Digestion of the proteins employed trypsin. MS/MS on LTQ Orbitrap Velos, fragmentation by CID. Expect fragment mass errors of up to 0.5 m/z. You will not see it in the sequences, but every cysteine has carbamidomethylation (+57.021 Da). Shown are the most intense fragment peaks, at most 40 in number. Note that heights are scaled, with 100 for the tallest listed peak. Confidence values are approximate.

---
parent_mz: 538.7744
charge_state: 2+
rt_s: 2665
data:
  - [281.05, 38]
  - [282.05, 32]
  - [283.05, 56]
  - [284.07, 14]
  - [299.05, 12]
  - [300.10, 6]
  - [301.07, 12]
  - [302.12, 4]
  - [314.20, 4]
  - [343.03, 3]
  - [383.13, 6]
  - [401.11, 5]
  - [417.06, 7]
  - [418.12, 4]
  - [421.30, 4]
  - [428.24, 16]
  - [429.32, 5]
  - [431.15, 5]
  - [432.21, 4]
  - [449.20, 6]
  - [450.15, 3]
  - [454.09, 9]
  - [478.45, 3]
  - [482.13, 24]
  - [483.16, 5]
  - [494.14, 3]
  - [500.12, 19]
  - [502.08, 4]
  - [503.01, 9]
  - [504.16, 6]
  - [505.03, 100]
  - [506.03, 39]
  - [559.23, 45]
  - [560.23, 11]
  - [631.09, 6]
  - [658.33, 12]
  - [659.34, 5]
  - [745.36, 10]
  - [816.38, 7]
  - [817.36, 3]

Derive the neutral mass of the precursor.
1075.534 Da, which is the difference m/z − 1.00728 multiplied by 2.

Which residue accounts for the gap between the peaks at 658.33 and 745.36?
The gap amounts to 87.03; the matching residue is serine (S) at residue mass 87.03.

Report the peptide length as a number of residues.
Residues: 10.

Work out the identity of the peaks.
y4 428.24 | y5 +M 559.23 | y6 +V 658.33 | y7 +S 745.36 | y8 +A 816.38 | b4-H2O 401.11 | b5-H2O 500.12 | y4 13C 429.32 | y5 13C 560.23 | y6 13C 659.34 | y8 13C 817.36

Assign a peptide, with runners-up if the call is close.
EMASVMPLAK
Probability: 0.99
Lower-ranked matches: none

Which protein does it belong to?
DUF3313 domain-containing protein (PP_3145, Q88I56), residues 151 to 160.

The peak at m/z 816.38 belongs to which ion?
The ion observed at m/z 816.38 is y8. It represents the last 8 residues (ASVMPLAK), charge 1+.